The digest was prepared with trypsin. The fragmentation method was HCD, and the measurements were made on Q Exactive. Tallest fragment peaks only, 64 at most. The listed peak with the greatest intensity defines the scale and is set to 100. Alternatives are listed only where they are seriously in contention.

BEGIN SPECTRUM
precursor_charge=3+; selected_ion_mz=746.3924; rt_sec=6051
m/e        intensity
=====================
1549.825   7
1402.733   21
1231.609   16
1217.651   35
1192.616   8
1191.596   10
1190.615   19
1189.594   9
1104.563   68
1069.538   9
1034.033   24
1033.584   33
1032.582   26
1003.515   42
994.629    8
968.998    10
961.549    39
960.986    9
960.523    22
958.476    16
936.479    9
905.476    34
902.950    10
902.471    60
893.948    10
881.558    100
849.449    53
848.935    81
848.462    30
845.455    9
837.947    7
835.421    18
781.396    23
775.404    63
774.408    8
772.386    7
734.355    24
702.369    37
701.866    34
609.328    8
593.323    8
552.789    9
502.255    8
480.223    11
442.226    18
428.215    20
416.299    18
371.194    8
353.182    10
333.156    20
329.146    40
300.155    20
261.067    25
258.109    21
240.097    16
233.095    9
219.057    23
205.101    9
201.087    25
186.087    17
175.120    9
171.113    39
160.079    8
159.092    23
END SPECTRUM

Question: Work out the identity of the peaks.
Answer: b2 (171.113), internal-GQ (186.087), internal-AE (201.087), internal-EQ-H2O (240.097), internal-EQ (258.109), b3 (300.155), internal-AEQ (329.146), internal-FGQ (333.156), internal-EQL-H2O (353.182), internal-EQL (371.194), y3 (416.299), b4 (428.215), internal-AEQL (442.226), internal-FFGQ (480.223), y9++ (502.255), y10++ (552.789), y11++ (609.328), y13++ (701.866), y13++ isotope (702.369), y6 (774.408), y14++ (775.404), y7 (845.455), y15++ (848.935), y8 (902.471), y16++ (905.476), y17-NH3++ (960.986), y9 (1003.515), y18++ (1034.033), y19++ (1069.538), y10 (1104.563), y11 (1217.651), y13 (1402.733)

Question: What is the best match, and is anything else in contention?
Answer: VAEQLFFGQITTGAQDDLRK, high, 99%

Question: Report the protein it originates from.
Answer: Mitochondrial inner membrane m-AAA protease component AFG3L1 (Afg3l1, Q920A7), residues 625 to 644.